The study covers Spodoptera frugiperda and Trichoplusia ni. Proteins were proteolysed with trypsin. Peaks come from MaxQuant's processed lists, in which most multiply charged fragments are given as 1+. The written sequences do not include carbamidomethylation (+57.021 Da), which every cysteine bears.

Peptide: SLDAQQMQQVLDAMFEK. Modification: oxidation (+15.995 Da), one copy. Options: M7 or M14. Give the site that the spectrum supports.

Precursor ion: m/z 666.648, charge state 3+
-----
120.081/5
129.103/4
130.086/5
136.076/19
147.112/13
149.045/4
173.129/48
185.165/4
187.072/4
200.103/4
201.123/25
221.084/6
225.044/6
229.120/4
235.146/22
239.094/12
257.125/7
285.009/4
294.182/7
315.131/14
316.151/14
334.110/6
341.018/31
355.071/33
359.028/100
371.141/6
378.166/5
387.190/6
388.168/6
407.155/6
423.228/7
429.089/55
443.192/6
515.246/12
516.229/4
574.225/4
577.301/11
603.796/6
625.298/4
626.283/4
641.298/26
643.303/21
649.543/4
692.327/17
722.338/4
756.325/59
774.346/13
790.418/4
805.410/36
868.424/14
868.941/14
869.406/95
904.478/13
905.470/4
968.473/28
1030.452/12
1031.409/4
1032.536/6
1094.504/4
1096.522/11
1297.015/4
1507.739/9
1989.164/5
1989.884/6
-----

The observation of y6 at 756.325, y7 at 869.406 and y8 at 968.473 is consistent with M14 and inconsistent with M7. The location is M14: SLDAQQMQQVLDAM[+15.9949]FEK.

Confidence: 0.99
Peaks accounted for: 120.08 is F immonium, 129.10 is y1-H2O, 130.09 is y1-NH3, 147.11 is y1, 173.13 is a2, 187.07 is int(DA), 200.10 is int(AQ), 201.12 is b2, 229.12 is int(LD), 257.13 is int(QQ), 315.13 is int(DAQ), 316.15 is b3, 387.19 is b4, 388.17 is int(QQM), 423.23 is y3, 515.25 is b5, 577.30 is y5-CH4SO, 603.80 is y10-H2O^2, 625.30 is b6-H2O, 626.28 is b6-NH3, 641.30 is y5, 643.30 is b6, 692.33 is y6-CH4SO, 756.33 is y6, 774.35 is b7, 805.41 is y7-CH4SO, 869.41 is y7, 904.48 is y8-CH4SO, 968.47 is y8, 1030.45 is b9, 1032.54 is y9-CH4SO, 1096.52 is y9